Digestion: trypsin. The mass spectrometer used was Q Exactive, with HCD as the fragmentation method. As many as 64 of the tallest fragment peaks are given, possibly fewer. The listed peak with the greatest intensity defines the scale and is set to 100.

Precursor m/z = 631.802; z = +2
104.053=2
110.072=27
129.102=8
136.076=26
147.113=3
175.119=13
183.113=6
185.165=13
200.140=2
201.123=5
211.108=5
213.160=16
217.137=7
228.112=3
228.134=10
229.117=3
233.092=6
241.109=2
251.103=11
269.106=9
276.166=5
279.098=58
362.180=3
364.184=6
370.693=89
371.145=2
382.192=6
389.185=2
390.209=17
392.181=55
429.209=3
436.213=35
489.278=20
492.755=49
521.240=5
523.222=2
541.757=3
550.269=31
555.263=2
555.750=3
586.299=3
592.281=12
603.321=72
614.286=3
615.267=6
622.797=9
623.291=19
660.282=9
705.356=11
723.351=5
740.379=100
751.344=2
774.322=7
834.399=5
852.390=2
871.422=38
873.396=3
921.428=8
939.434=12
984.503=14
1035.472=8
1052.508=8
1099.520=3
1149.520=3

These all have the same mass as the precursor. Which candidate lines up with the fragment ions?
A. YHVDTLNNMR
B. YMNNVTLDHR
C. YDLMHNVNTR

Answer: C
Looking at matched b and y ions, we get 3 for A, 3 for B and 18 for C.

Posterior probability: 0.99
Fragment matches: 175.119: y1, 276.166: y2, 390.209: y3, 489.278: y4, 603.321: y5, 740.379: y6, 370.693: y6 2+, 871.422: y7, 436.213: y7 2+, 984.503: y8, 492.755: y8 2+, 550.269: y9 2+, 279.098: b2, 392.181: b3, 523.222: b4, 660.282: b5, 774.322: b6, 873.396: b7, 586.299: y5-NH3, 723.351: y6-NH3, 362.180: y6-NH3 2+, 541.757: y9-NH3 2+, 251.103: a2, 364.184: a3, 622.797: precursor-H2O 2+, 623.291: precursor-NH3 2+, 201.123: int. DL-CO, 229.117: int. DL, 241.109: int. MH-CO, 269.106: int. MH, 382.192: int. LMH, 429.209: int. NVNT, 104.053: imm M, 110.072: imm H, 136.076: imm Y